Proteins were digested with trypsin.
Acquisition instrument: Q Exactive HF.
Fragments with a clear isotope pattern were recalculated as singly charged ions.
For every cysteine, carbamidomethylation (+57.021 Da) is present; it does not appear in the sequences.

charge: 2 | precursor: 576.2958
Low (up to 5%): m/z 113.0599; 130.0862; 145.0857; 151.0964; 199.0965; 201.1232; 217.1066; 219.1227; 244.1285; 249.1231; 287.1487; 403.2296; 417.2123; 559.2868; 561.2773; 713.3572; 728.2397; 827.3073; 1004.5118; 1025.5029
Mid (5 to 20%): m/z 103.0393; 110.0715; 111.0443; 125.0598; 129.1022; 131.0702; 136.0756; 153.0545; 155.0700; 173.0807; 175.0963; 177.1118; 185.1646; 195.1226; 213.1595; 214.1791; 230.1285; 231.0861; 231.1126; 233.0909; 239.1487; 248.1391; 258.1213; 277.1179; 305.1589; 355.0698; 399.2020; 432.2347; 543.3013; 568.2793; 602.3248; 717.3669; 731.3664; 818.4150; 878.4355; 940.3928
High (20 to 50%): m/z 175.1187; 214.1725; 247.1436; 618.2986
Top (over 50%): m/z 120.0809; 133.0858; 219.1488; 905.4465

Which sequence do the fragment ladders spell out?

Given a precursor m/z of 576.2958 and a charge of 2+, the neutral mass equals 1150.577 Da.

y ladder (C-terminus first), start = water + proton (19.018):
y1 175.1187: +156.1009 = R
y3 432.2347: +257.1160 = a mass that would fit A + W, or E + Q
y4 561.2773: +129.0426 = E
y5 618.2986: +57.0213 = G
y6 717.3669: +99.0683 = V
y7 818.4150: +101.0481 = T
y8 905.4465: +87.0315 = S
y9 1004.5118: +99.0653 = V
What remains between the final y ion and the whole peptide (MH+)? 147.07 = F

These steps get as far as FVSTVGE[257.1160]R, leaving the gaps open.

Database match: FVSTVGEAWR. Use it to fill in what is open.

257.1160: AW, 257.116 by calculation
Total: 1150.577 Da calculated, 1150.577 Da from the precursor.

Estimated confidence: near certain
Interpreted peaks: imm F (120.0809), y8 (905.4465), a2 (219.1488), y5 (618.2986), y1 (175.1187), b2 (247.1436), y7 (818.4150), y6 (717.3669), AW internal (258.1213), AW-CO internal (230.1285), y3 (432.2347), TV internal (201.1232), b4-H2O (417.2123), y9 (1004.5118), y4 (561.2773)